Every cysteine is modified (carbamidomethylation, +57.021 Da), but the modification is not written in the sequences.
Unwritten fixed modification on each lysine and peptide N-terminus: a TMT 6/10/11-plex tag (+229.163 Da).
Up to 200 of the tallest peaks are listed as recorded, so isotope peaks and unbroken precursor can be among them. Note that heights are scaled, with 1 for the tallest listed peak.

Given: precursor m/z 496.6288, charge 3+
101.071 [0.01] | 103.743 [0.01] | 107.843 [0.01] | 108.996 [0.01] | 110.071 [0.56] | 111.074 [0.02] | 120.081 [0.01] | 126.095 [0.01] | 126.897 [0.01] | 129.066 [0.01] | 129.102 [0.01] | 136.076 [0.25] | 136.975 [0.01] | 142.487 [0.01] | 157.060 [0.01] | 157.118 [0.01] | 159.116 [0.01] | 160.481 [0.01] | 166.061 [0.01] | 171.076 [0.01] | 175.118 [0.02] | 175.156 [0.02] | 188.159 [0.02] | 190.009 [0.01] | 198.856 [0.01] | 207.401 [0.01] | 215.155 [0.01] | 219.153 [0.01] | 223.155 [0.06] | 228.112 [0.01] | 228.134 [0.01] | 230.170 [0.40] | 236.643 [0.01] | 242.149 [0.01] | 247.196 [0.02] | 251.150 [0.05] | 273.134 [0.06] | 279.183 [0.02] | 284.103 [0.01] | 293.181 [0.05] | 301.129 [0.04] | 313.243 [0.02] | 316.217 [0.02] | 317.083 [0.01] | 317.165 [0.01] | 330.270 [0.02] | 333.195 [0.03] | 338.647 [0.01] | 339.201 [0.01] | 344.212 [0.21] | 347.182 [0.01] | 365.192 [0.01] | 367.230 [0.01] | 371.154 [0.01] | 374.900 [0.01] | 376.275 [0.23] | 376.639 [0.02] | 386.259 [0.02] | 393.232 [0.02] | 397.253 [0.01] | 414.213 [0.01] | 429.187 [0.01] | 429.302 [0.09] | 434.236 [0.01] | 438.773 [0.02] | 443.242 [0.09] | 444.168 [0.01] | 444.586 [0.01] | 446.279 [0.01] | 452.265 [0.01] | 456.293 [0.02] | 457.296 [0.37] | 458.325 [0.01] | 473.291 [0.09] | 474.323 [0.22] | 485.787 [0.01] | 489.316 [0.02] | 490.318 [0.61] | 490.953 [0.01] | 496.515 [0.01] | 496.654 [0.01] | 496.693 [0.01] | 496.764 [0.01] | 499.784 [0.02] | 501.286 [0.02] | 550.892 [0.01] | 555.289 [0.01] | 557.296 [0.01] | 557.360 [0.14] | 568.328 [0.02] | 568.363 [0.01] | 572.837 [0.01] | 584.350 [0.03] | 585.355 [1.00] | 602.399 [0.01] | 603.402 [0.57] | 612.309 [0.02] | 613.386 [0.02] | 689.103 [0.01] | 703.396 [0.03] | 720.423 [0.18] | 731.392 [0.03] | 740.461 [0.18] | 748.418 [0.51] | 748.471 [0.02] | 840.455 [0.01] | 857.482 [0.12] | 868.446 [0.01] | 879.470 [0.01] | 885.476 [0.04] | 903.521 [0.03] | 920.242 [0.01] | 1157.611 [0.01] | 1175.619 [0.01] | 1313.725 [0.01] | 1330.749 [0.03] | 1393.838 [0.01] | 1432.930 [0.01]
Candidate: NLQYHLNK (0.99)
Modified residues: only the fixed ones; Molecular formula: C62[13C]8H112N16[15N]2O17; Theoretical neutral mass: 1486.8662 Da; Precursor mass error: -1.1 ppm; Explained intensity: 83%; Cleavages seen: 7 of 7; Protein: Nesprin-2 (Syne2, Q6ZWQ0); Location: 1590-1597; Taxon: Mus musculus; Observed mass: 1486.865 Da
Peak annotations: 376.275 -> y1, 490.318 -> y2, 603.402 -> y3, 740.461 -> y4, 903.521 -> y5, 452.265 -> y5 2+, 572.837 -> y7 2+, 344.212 -> b1, 457.296 -> b2, 585.355 -> b3, 748.418 -> b4, 885.476 -> b5, 443.242 -> b5 2+, 499.784 -> b6 2+, 473.291 -> y2-NH3, 568.328 -> b3-NH3, 731.392 -> b4-NH3, 868.446 -> b5-NH3, 434.236 -> b5-H2O 2+, 316.217 -> a1, 429.302 -> a2, 557.360 -> a3, 720.423 -> a4, 857.482 -> a5, 490.953 -> precursor-NH3 3+, 223.155 -> HL-CO internal, 228.134 -> LN internal, 242.149 -> LQ internal, 251.150 -> HL internal, 273.134 -> YH-CO internal, 301.129 -> YH internal, 365.192 -> HLN internal, 414.213 -> YHL internal, 429.187 -> QYH internal, 101.071 -> immonium Q, 110.071 -> immonium H, 136.076 -> immonium Y, 230.170 -> intact tag, 111.074 -> immonium H isotope

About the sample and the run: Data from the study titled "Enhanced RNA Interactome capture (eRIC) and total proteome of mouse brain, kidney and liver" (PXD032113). Sample organism: Mus musculus. Recorded for this sample: strain: C57BL/6J; genotype: wild type. Digestion was done with trypsin. What were the spectra measured on? Orbitrap Fusion Lumos.